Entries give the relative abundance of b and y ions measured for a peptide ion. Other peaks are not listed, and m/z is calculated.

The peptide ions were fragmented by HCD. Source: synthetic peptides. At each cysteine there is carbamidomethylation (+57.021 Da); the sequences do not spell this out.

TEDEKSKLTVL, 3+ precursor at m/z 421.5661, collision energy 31
<peaks>
132.1019: 100 (y1+)
231.0975: 47 (b2+)
231.1703: 8 (y2+)
346.1245: 20 (b3+)
475.1671: 5 (b4+)
581.3217: 6 (y10++)
660.4291: 9 (y6+)
931.4731: 8 (b8+)
</peaks>

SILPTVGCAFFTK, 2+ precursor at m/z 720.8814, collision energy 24
<peaks>
147.1128: 1 (y1+)
201.1234: 32 (b2+)
248.1605: 2 (y2+)
314.2074: 12 (b3+)
395.2289: 2 (y3+)
411.2602: 1 (b4+)
465.2311: 1 (y8++)
512.3079: 1 (b5+)
515.7549: 1 (y9++)
542.2973: 1 (y4+)
564.2813: 100 (y10++)
611.3763: 2 (b6+)
613.3344: 1 (y5+)
620.8234: 34 (y11++)
668.3978: 1 (b7+)
773.3651: 2 (y6+)
830.3865: 16 (y7+)
899.4655: 1 (b9+)
929.4550: 7 (y8+)
1030.5027: 5 (y9+)
1046.5339: 1 (b10+)
1127.5554: 55 (y10+)
1193.6023: 1 (b11+)
1240.6394: 4 (y11+)
1294.6500: 1 (b12+)
</peaks>

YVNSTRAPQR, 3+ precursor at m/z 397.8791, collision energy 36
<peaks>
175.1190: 43 (y1+)
200.6188: 2 (y3++)
263.1390: 4 (b2+)
303.1775: 2 (y2+)
314.1879: 3 (y5++)
364.7117: 6 (y6++)
400.2303: 34 (y3+)
408.2278: 15 (y7++)
465.2492: 100 (y8++)
471.2674: 33 (y4+)
514.7834: 57 (y9++)
</peaks>

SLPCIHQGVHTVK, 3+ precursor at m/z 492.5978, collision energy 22
<peaks>
147.1128: 1 (y1+)
201.1234: 11 (b2+)
246.1812: 1 (y2+)
347.2289: 1 (y3+)
453.2512: 1 (y8++)
484.2878: 1 (y4+)
509.7932: 1 (y9++)
565.2822: 1 (b10++)
589.8086: 1 (y10++)
638.3350: 100 (y11++)
640.3777: 1 (y6+)
905.4952: 1 (y8+)
1018.5792: 1 (y9+)
</peaks>

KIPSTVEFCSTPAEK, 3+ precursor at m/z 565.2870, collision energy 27
<peaks>
147.1128: 8 (y1+)
222.6263: 4 (y4++)
242.1863: 16 (b2+)
273.1501: 2 (y5++)
276.1554: 4 (y2+)
313.6972: 4 (b6++)
316.6661: 1 (y6++)
339.2391: 2 (b3+)
347.1925: 4 (y3+)
378.2185: 10 (b7++)
396.6815: 28 (y7++)
444.2453: 57 (y4+)
451.7527: 7 (b8++)
470.2157: 39 (y8++)
527.3188: 25 (b5+)
531.7681: 4 (b9++)
534.7369: 3 (y9++)
545.2930: 25 (y5+)
575.2841: 2 (b10++)
584.2712: 1 (y10++)
626.3872: 35 (b6+)
632.3250: 100 (y6+)
726.8374: 31 (y13++)
755.4298: 76 (b7+)
783.3795: 1 (y14++)
792.3557: 77 (y7+)
902.4982: 20 (b8+)
939.4241: 48 (y8+)
1062.5288: 2 (b9+)
1068.4667: 17 (y9+)
1149.5609: 1 (b10+)
1167.5350: 1 (y10+)
1268.5828: 1 (y11+)
</peaks>

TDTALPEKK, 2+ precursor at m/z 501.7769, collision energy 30
<peaks>
147.1128: 21 (y1+)
217.0819: 76 (b2+)
251.1552: 14 (y4++)
275.2078: 32 (y2+)
318.1296: 17 (b3+)
389.1667: 26 (b4+)
393.7396: 53 (y7++)
451.2531: 15 (y8++)
501.3031: 100 (y4+)
614.3872: 48 (y5+)
685.4243: 37 (y6+)
786.4720: 77 (y7+)
901.4989: 15 (y8+)
</peaks>

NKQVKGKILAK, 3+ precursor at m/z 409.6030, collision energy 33
<peaks>
147.1128: 100 (y1+)
218.1499: 30 (y2+)
243.1452: 14 (b2+)
286.7101: 2 (y5++)
315.2209: 8 (y6++)
331.2340: 23 (y3+)
371.2037: 14 (b3+)
379.2683: 7 (y7++)
392.2454: 18 (b7++)
428.8026: 10 (y8++)
444.3181: 17 (y4+)
448.7874: 8 (b8++)
470.2722: 7 (b4+)
492.8318: 11 (y9++)
505.3295: 8 (b9++)
540.8480: 4 (b10++)
556.8793: 22 (y10++)
572.4130: 6 (y5+)
629.4344: 25 (y6+)
757.5294: 12 (y7+)
783.4835: 2 (b7+)
856.5978: 5 (y8+)
896.5676: 3 (b8+)
</peaks>

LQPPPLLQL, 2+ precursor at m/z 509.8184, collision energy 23
<peaks>
132.1019: 12 (y1+)
242.1499: 93 (b2+)
260.1605: 27 (y2+)
339.2027: 2 (b3+)
373.2445: 4 (y3+)
436.2554: 6 (b4+)
533.3082: 4 (b5+)
583.3813: 4 (y5+)
646.3923: 76 (b6+)
680.4341: 5 (y6+)
759.4763: 45 (b7+)
777.4869: 100 (y7+)
887.5349: 9 (b8+)
</peaks>

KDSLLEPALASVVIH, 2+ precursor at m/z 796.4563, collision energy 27
<peaks>
156.0768: 100 (y1+)
244.1292: 16 (b2+)
269.1608: 50 (y2+)
331.1612: 4 (b3+)
368.2292: 16 (y3+)
444.2453: 11 (b4+)
467.2976: 3 (y4+)
484.2766: 2 (b9++)
518.2953: 1 (y10++)
519.7951: 4 (b10++)
557.3293: 23 (b5+)
563.3112: 8 (b11++)
612.8453: 7 (b12++)
625.3668: 8 (y6+)
662.3796: 13 (b13++)
686.3719: 64 (b6+)
718.9216: 3 (b14++)
738.4509: 4 (y7+)
783.4247: 2 (b7+)
809.4880: 4 (y8+)
854.4618: 4 (b8+)
906.5407: 84 (y9+)
967.5459: 7 (b9+)
1035.5834: 25 (y10+)
1038.5830: 7 (b10+)
1125.6150: 6 (b11+)
1148.6674: 14 (y11+)
1224.6835: 12 (b12+)
1261.7515: 2 (y12+)
1323.7518: 20 (b13+)
1348.7834: 4 (y13+)
1436.8359: 16 (b14+)
1463.8104: 2 (y14+)
</peaks>

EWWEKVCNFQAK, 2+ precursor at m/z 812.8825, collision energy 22
<peaks>
147.1128: 16 (y1+)
218.1499: 26 (y2+)
316.1292: 44 (b2+)
346.2085: 14 (y3+)
493.2769: 11 (y4+)
497.7606: 5 (y8++)
502.2085: 17 (b3+)
562.2819: 5 (y9++)
607.3198: 15 (y5+)
631.2511: 27 (b4+)
640.2819: 2 (b9++)
655.3215: 100 (y10++)
704.3112: 4 (b10++)
739.8297: 9 (b11++)
748.3612: 57 (y11++)
759.3461: 10 (b5+)
767.3505: 61 (y6+)
858.4145: 33 (b6+)
866.4189: 64 (y7+)
994.5139: 40 (y8+)
1018.4451: 6 (b7+)
1123.5564: 28 (y9+)
1132.4880: 6 (b8+)
1279.5564: 8 (b9+)
1309.6357: 18 (y10+)
1407.6150: 11 (b10+)
1478.6521: 7 (b11+)
</peaks>

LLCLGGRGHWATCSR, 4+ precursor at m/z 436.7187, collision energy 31
<peaks>
175.1190: 5 (y1+)
227.1754: 6 (b2+)
262.1183: 1 (y4++)
262.1510: 2 (y2+)
387.2061: 2 (b3+)
390.6765: 2 (y6++)
415.5282: 1 (y11+++)
422.1816: 6 (y3+)
453.2229: 5 (y12+++)
459.2060: 1 (y7++)
482.7609: 2 (b9++)
487.7167: 1 (y8++)
506.5665: 27 (y13+++)
523.2293: 24 (y4+)
544.2612: 8 (y14+++)
565.7673: 1 (y9++)
594.2664: 32 (y5+)
594.2780: 32 (y10++)
611.3191: 1 (b11++)
622.7887: 100 (y11++)
679.3307: 69 (y12++)
759.3461: 26 (y13++)
780.3458: 10 (y6+)
827.4556: 1 (b8+)
917.4047: 1 (y7+)
964.5145: 1 (b9+)
974.4261: 1 (y8+)
</peaks>

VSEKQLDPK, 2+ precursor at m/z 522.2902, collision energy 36
<peaks>
147.1128: 15 (y1+)
187.1077: 3 (b2+)
244.1656: 100 (y2+)
316.1503: 1 (b3+)
359.1925: 1 (y3+)
364.7187: 1 (y6++)
444.2453: 4 (b4+)
472.2766: 1 (y4+)
472.7560: 2 (y8++)
572.3038: 9 (b5+)
600.3351: 2 (y5+)
685.3879: 3 (b6+)
728.4301: 4 (y6+)
800.4149: 16 (b7+)
857.4727: 3 (y7+)
944.5048: 4 (y8+)
</peaks>